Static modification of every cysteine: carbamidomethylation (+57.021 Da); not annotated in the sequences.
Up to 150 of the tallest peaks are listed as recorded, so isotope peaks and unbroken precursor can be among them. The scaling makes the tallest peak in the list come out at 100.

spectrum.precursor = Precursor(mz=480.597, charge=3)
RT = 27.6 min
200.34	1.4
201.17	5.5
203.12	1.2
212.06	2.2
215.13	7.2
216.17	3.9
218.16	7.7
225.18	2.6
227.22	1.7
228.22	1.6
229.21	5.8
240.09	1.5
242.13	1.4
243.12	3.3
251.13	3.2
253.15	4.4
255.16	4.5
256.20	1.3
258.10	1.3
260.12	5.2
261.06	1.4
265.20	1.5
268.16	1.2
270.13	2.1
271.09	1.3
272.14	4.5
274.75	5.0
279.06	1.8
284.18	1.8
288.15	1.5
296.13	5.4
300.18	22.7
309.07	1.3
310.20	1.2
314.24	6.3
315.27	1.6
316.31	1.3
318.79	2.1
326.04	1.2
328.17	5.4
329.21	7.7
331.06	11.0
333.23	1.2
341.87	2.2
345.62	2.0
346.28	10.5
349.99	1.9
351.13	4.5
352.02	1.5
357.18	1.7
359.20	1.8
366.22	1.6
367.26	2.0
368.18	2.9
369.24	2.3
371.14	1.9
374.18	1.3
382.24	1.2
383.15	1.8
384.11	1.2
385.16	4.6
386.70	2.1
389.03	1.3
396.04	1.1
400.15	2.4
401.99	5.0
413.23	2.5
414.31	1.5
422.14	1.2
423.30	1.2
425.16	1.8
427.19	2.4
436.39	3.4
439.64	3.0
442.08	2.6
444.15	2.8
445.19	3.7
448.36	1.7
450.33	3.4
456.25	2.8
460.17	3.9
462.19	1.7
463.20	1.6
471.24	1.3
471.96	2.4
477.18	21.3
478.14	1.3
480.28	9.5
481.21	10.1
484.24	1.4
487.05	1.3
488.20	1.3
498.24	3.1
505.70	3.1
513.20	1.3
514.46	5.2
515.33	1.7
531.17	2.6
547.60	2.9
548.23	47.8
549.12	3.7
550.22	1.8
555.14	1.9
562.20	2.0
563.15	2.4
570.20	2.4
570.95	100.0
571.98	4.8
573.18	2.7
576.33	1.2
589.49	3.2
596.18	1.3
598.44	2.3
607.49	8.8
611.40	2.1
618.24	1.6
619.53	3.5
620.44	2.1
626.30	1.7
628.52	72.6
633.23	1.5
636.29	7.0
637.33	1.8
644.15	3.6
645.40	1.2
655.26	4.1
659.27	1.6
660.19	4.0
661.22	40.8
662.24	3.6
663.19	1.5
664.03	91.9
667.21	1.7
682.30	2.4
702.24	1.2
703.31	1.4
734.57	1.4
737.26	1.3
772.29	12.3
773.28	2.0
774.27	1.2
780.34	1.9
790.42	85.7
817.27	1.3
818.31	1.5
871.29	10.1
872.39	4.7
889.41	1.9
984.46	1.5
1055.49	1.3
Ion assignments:
y3: 400.15
y4: 563.15
y5²⁺: 331.06
y7: 871.29
y9²⁺: 570.95
y10²⁺: 628.52
y11²⁺: 664.03
b3: 300.18
b4: 413.23
y7 13C: 872.39
Proposed sequence: IADLRPNPYQPR [high]
Modifications: none; Calculated monoisotopic mass: 1438.7681 Da; Explained intensity: 36%; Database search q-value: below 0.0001; Taxon: Bacillus subtilis

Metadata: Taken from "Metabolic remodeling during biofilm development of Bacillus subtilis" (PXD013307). This one is from Bacillus subtilis subsp. subtilis NCIB 3610 = ATCC 6051 = DSM 10. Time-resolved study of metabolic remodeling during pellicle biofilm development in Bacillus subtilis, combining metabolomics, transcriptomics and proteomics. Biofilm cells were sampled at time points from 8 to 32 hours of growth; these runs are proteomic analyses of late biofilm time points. The proteins had been digested by trypsin. Fragmentation was carried out by HCD. Low-resolution MS/MS; allow 0.5 m/z on fragment masses.